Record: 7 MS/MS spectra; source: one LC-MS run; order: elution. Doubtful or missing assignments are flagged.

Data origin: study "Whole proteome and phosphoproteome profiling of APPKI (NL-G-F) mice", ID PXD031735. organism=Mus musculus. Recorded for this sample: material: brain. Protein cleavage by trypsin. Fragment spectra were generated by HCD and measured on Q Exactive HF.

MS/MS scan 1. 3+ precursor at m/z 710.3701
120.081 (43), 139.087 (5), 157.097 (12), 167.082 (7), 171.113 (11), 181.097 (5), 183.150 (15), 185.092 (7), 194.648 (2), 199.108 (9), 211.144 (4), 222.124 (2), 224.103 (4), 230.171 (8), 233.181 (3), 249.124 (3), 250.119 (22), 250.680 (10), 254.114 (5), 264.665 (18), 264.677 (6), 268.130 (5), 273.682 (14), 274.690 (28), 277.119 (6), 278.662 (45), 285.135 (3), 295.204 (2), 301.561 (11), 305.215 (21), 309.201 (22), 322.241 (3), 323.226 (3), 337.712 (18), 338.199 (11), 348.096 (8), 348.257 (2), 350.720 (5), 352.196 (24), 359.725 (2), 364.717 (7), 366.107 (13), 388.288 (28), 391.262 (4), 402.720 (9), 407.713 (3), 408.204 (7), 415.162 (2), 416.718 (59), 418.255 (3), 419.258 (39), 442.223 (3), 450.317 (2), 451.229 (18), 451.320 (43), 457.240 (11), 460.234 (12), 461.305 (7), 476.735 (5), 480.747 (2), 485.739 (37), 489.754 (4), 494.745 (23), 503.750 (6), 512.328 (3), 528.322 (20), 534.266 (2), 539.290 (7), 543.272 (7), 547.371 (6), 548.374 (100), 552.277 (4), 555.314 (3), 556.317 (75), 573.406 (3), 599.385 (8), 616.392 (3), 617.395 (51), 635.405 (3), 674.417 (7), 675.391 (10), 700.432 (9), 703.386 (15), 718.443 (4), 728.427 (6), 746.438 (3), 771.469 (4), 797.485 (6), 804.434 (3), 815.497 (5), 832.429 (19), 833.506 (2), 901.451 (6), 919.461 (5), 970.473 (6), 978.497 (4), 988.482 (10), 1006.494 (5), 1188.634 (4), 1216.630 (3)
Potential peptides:
1) (tmtpro)-NHFESSPLPTS(ph)PK(tmtpro), fairly confident, 95%
Chemical formula: C80[13C]14H148N19[15N]4O30P | Matched intensity: 72% | From protein: Potassium voltage-gated channel subfamily B member 1 (Kcnb1, Q03717) | Precursor neutral mass: 2128.088 Da
What each peak is: 120.081 = imm F | 157.097 = internal-SP-CO | 167.082 = internal-SP-H2O | 171.113 = internal-PT-CO | 181.097 = internal-PT-H2O | 183.150 = internal-PL-CO | 185.092 = internal-SP | 199.108 = internal-PT | 211.144 = internal-PL | 249.124 = internal-FE-CO | 274.690 = y2++ | 277.119 = internal-FE | 278.662 = b2++ | 285.135 = internal-HF | 305.215 = tag ion | 309.201 = y3-H3PO4++ | 348.096 = internal-PTS(ph)-H2O | 352.196 = b3++ | 359.725 = y4-H3PO4++ | 366.107 = internal-PTS(ph) | 391.262 = a1 | 407.713 = b4-H2O++ | 408.204 = b4-NH3++ | 416.718 = b4++ | 419.258 = b1 | 451.229 = b5-H2O++ | 451.320 = y1 | 457.240 = y5++ | 460.234 = b5++ | 494.745 = b6-H2O++ | 503.750 = b6++ | 528.322 = a2 | 539.290 = b2-NH3 | 543.272 = b7-H2O++ | 548.374 = y2 | 552.277 = b7++ | 556.317 = b2 | 617.395 = y3-H3PO4 | 675.391 = a3 | 703.386 = b3 | 718.443 = y4-H3PO4 | 804.434 = a4 | 815.497 = y5-H3PO4 | 832.429 = b4 | 901.451 = b5-H2O | 919.461 = b5 | 978.497 = a6 | 988.482 = b6-H2O | 1006.494 = b6 | 1188.634 = a8 | 1216.630 = b8

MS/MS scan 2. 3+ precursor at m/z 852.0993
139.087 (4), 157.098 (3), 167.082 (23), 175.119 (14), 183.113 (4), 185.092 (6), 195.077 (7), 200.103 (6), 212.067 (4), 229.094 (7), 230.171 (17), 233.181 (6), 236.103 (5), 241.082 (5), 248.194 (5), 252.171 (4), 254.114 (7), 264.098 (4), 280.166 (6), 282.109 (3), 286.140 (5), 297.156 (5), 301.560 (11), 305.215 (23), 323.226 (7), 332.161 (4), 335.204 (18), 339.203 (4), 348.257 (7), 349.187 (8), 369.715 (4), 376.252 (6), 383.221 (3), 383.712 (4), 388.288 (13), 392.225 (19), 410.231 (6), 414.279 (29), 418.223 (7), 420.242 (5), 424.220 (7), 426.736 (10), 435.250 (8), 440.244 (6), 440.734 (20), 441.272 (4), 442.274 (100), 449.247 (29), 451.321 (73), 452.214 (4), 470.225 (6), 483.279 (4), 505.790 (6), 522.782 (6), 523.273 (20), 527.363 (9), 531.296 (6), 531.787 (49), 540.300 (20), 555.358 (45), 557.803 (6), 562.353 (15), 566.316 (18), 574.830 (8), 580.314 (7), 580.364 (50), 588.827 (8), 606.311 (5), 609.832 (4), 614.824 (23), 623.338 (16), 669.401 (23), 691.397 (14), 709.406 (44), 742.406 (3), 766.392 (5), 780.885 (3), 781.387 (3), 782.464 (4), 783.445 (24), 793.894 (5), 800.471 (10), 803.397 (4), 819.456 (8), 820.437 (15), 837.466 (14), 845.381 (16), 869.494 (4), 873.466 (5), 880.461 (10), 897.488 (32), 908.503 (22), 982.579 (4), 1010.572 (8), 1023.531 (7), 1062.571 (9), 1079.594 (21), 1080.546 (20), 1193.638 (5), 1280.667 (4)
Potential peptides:
1) (tmtpro)-HINNNLS(ph)PSLGDAQEEK(tmtpro), confident, 99%
Chemical formula: C93[13C]14H175N26[15N]4O39P | Matched intensity: 65% | From protein: Protein FAM171B (Fam171b, Q14CH0) | Precursor neutral mass: 2553.276 Da
What each peak is: 157.098 = internal-PS-CO | 167.082 = internal-PS-H2O | 185.092 = internal-PS | 200.103 = internal-AQ | 229.094 = internal-NN | 286.140 = internal-LGD | 305.215 = tag ion | 335.204 = b3++ | 383.221 = b4-H2O++ | 383.712 = b4-NH3++ | 392.225 = b4++ | 410.231 = y4-H2O++ | 414.279 = a1 | 440.244 = b5-H2O++ | 440.734 = b5-NH3++ | 442.274 = b1 | 449.247 = b5++ | 451.321 = y1 | 470.225 = internal-PSLGD | 505.790 = b6++ | 527.363 = a2 | 540.300 = b7-H3PO4++ | 555.358 = b2 | 562.353 = y2-H2O | 580.364 = y2 | 588.827 = b8-H3PO4++ | 669.401 = b3 | 691.397 = y3-H2O | 709.406 = y3 | 766.392 = b11++ | 783.445 = b4 | 819.456 = y4-H2O | 820.437 = y4-NH3 | 837.466 = y4 | 869.494 = a5 | 880.461 = b5-NH3 | 897.488 = b5 | 908.503 = y5 | 982.579 = a6 | 1010.572 = b6 | 1023.531 = y6 | 1079.594 = b7-H3PO4 | 1080.546 = y7 | 1193.638 = y8 | 1280.667 = y9

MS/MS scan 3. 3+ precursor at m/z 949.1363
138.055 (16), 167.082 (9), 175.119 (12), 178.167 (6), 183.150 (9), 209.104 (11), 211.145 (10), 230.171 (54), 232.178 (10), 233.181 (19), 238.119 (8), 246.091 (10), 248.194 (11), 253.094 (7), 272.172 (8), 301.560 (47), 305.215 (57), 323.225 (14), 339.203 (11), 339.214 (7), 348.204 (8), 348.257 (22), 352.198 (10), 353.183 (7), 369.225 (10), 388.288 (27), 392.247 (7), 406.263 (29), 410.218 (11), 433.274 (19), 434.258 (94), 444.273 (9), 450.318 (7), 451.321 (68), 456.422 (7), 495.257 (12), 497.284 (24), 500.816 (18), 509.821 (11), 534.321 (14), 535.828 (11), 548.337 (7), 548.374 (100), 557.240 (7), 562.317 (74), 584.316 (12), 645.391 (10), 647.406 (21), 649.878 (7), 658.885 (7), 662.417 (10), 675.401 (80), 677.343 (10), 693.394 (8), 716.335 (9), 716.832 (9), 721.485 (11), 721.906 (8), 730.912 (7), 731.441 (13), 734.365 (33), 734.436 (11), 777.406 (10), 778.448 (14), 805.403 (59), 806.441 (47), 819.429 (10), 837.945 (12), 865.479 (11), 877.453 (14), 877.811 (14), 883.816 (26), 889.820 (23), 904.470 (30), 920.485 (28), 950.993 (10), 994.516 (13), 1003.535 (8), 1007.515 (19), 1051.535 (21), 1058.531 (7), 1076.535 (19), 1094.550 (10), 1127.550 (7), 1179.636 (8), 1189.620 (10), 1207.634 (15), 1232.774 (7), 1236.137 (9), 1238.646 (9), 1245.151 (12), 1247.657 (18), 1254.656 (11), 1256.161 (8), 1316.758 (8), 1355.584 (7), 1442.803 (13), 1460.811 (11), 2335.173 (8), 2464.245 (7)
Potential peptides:
1) (tmtpro)-EQLMNSSLGSGTAS(ph)LRS(ph)NPK(tmtpro), tentative, 45%
2) (tmtpro)-EQLMNSSLGS(ph)GTASLRS(ph)NPK(tmtpro), doubtful, 35%
3) (tmtpro)-EQLMNSS(ph)LGSGTASLRS(ph)NPK(tmtpro), doubtful, 15%
Same sequence; the site is what is uncertain.
From protein: Disks large homolog 4 (Dlg4, Q62108) | Precursor neutral mass: 2844.387 Da
What each peak is under the best match: 305.215 = tag ion | 406.263 = a1 | 434.258 = b1 | 444.273 = y5-H3PO4++ | 451.321 = y1 | 500.816 = y6-H3PO4++ | 534.321 = a2 | 548.374 = y2 | 562.317 = b2 | 584.316 = y7-H3PO4++ | 645.391 = y3-NH3 | 647.406 = a3 | 662.417 = y3 | 675.401 = b3 | 731.441 = y4-H3PO4 | 778.448 = a4 | 806.441 = b4 | 920.485 = b5 | 1007.515 = b6 | 1076.535 = b7-H2O | 1094.550 = b7 | 1179.636 = a8 | 1189.620 = b8-H2O | 1207.634 = b8

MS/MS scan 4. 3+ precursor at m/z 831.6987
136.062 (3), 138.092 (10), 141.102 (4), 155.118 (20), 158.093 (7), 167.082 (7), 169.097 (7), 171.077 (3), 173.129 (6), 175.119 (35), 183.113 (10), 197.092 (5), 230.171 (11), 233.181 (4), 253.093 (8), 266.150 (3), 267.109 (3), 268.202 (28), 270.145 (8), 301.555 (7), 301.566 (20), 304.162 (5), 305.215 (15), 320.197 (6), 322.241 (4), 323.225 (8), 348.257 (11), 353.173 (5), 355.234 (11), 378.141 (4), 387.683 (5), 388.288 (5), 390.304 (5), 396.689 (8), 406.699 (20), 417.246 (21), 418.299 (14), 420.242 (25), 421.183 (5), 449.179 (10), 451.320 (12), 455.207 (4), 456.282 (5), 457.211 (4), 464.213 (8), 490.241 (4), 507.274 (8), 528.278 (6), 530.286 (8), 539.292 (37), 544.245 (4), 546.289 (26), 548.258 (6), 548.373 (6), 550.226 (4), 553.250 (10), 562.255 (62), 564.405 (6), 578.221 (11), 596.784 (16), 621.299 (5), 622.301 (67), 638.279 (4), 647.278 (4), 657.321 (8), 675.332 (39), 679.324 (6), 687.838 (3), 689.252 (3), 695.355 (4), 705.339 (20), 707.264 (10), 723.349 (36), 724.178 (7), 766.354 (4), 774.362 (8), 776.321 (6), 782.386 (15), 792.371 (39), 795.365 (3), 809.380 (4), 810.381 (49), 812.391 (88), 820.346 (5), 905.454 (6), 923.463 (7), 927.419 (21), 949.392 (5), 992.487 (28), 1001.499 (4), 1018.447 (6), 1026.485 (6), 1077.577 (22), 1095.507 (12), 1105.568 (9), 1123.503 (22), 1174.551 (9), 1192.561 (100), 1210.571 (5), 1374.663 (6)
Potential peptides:
1) (tmtpro)-DSDTSIS(ph)IPS(ph)VDHEELER, fairly confident, 85%
2) (tmtpro)-DSDTS(ph)ISIPS(ph)VDHEELER, doubtful, 10%
Same sequence; the site is what is uncertain.
Chemical formula: C91[13C]7H160N24[15N]2O45P2 | Matched intensity: 58% | Precursor neutral mass: 2492.074 Da
What each peak is under the best match: 158.093 = y1-NH3 | 175.119 = y1 | 253.093 = internal-DH | 267.109 = internal-HE | 304.162 = y2 | 305.215 = tag ion | 378.141 = internal-S(ph)IP | 406.699 = y6++ | 417.246 = y3 | 420.242 = b1 | 455.207 = y7-H2O++ | 464.213 = y7++ | 507.274 = b2 | 528.278 = y4-H2O | 546.289 = y4 | 548.258 = y9-H3PO4++ | 596.784 = y10-H3PO4++ | 622.301 = b3 | 657.321 = y5-H2O | 675.332 = y5 | 695.355 = a4 | 705.339 = b4-H2O | 723.349 = b4 | 782.386 = a5 | 792.371 = b5-H2O | 795.365 = y6-NH3 | 810.381 = b5 | 812.391 = y6 | 905.454 = b6-H2O | 923.463 = b6 | 927.419 = y7 | 992.487 = b7-H3PO4 | 1026.485 = y8 | 1095.507 = y9-H3PO4 | 1105.568 = b8-H3PO4 | 1192.561 = y10-H3PO4

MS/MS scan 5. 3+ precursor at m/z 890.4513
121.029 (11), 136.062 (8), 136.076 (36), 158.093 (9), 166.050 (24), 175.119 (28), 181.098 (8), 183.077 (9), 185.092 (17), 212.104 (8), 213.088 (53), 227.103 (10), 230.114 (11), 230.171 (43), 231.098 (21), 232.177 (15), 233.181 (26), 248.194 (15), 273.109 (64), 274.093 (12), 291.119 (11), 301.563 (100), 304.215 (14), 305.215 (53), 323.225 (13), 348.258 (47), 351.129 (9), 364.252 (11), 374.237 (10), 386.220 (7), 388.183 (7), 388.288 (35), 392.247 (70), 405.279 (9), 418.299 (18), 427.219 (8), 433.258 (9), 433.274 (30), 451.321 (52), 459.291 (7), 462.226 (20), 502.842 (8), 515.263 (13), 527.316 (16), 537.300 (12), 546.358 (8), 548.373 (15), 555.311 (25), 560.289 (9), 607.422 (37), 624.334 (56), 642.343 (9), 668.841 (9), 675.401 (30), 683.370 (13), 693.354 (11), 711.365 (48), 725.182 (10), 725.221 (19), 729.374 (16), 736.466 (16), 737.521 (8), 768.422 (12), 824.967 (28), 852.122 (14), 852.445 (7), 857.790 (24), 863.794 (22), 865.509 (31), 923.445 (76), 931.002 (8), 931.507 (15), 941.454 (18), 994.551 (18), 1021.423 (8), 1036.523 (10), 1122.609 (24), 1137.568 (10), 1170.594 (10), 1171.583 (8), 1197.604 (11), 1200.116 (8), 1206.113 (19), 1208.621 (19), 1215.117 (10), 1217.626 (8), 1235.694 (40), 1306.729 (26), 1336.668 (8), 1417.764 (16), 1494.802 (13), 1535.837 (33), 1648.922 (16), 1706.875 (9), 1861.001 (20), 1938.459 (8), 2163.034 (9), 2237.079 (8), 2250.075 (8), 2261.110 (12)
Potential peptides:
1) (tmtpro)-SYSS(ph)PDITQALQEEEK(tmtpro)R, confident, 98%
Chemical formula: C99[13C]14H184N25[15N]4O42P | Matched intensity: 48% | From protein: Ubiquitin carboxyl-terminal hydrolase 8 (Usp8, Q80U87) | Precursor neutral mass: 2668.332 Da
What each peak is: 136.076 = imm Y | 158.093 = y1-NH3 | 175.119 = y1 | 185.092 = internal-PD-CO | 212.104 = internal-TQ-H2O | 213.088 = internal-PD | 230.114 = internal-TQ | 304.215 = y2++ | 305.215 = tag ion | 364.252 = a1 | 392.247 = b1 | 427.219 = internal-PDIT | 433.258 = y4++ | 527.316 = a2 | 537.300 = b2-H2O | 555.311 = b2 | 607.422 = y2 | 624.334 = b3-H2O | 642.343 = b3 | 711.365 = b4-H3PO4 | 736.466 = y3 | 768.422 = y10++ | 824.967 = y11++ | 857.790 = parent-H3PO4+++ | 865.509 = y4 | 923.445 = b6-H3PO4 | 931.002 = y13++ | 931.507 = y13++ M+1 | 994.551 = y5 | 1021.423 = b6 | 1036.523 = b7-H3PO4 | 1122.609 = y6 | 1137.568 = b8-H3PO4 | 1235.694 = y7 | 1306.729 = y8 | 1336.668 = b10-H3PO4 | 1417.764 = y9-NH3 | 1535.837 = y10 | 1648.922 = y11 | 1861.001 = y13

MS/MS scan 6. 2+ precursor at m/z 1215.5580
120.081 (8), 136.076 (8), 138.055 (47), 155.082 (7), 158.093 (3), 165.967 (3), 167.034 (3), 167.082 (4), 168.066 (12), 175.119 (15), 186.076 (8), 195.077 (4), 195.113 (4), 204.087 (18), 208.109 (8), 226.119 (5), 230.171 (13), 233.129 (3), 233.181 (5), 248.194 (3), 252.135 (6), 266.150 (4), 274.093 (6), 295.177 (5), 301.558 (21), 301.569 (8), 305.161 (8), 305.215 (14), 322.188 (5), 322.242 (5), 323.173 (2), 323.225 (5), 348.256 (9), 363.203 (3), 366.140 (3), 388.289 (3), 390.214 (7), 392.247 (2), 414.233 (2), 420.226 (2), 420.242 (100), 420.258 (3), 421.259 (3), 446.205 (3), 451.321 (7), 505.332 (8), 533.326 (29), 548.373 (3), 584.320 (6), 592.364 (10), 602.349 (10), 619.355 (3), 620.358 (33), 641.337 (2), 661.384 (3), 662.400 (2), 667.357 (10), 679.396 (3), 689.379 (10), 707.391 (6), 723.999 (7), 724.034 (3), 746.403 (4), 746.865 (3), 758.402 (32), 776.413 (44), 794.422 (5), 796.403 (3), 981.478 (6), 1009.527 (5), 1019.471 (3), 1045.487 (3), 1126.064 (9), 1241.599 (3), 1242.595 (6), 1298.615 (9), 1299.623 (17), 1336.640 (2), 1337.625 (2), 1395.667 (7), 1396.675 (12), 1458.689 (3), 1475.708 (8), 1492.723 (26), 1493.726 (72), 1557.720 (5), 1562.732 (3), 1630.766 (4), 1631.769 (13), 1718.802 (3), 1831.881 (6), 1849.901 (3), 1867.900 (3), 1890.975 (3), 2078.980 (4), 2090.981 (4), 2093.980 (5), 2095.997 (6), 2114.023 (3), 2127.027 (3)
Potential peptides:
1) (tmtpro)-DLSSSPPGPY(ph)GQEM(ox)YVFR, leaning, 80%
2) (tmtpro)-DLSSS(ph)PPGPYGQEM(ox)YVFR, doubtful, 15%
Same sequence; the site is what is uncertain.
From protein: 5'-AMP-activated protein kinase subunit beta-2 (Prkab2, Q6PAM0) | Precursor neutral mass: 2429.101 Da
What each peak is under the best match: 120.081 = imm F | 136.076 = imm Y | 158.093 = y1-NH3 | 175.119 = y1 | 252.135 = internal-PPG | 305.161 = y2-NH3 | 305.215 = tag ion | 322.188 = y2 | 392.247 = a1 | 420.242 = b1 | 421.259 = y3 | 505.332 = a2 | 533.326 = b2 | 584.320 = y4 | 592.364 = a3 | 602.349 = b3-H2O | 620.358 = b3 | 667.357 = y5-CH4SO | 679.396 = a4 | 689.379 = b4-H2O | 707.391 = b4 | 776.413 = b5-H2O | 794.422 = b5 | 796.403 = y6-CH4SO | 981.478 = y8-CH4SO | 1045.487 = y8

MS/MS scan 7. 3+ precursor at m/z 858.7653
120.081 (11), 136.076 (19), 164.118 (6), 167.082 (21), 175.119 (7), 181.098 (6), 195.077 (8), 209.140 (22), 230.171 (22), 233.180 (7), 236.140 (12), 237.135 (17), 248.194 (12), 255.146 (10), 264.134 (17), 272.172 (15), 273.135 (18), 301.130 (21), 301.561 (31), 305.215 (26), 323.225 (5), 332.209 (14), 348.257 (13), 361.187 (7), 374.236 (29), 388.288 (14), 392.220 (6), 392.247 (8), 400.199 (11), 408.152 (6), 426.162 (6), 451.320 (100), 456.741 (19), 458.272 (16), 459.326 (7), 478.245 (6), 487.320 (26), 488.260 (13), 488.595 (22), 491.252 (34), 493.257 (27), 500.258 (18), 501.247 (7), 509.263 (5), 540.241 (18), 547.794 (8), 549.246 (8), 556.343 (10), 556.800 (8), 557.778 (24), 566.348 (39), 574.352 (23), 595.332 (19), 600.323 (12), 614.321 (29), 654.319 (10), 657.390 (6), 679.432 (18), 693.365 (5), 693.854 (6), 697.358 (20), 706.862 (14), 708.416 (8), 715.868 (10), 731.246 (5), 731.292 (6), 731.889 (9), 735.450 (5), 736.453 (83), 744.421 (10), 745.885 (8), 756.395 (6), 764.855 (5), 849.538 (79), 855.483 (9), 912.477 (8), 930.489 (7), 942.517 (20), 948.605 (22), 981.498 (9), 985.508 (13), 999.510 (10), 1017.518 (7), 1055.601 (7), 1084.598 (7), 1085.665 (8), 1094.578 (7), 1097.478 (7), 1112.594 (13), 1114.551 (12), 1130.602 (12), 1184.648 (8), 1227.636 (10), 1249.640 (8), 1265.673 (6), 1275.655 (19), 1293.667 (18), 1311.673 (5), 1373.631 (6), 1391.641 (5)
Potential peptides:
1) (tmtpro)-S(ph)LSTS(ph)GESLYHVLGLDK(tmtpro), doubtful, 20%
2) (tmtpro)-SLS(ph)TS(ph)GESLYHVLGLDK(tmtpro), doubtful, 15%
3) (tmtpro)-SLS(ph)TSGES(ph)LYHVLGLDK(tmtpro), doubtful, 15%
4) (tmtpro)-S(ph)LST(ph)SGESLYHVLGLDK(tmtpro), doubtful, 10%
Same sequence; the site is what is uncertain.
Precursor neutral mass: 2573.274 Da
What each peak is under the best match: 136.076 = imm Y | 305.215 = tag ion | 400.199 = internal-YHV | 451.320 = y1 | 487.320 = b2-H3PO4 | 501.247 = internal-SLYH | 566.348 = y2 | 574.352 = b3-H3PO4 | 654.319 = b3-H2O | 679.432 = y3 | 736.453 = y4 | 764.855 = b11-H3PO4++ | 849.538 = y5 | 948.605 = y6 | 1085.665 = y7 | 1391.641 = b10-H3PO4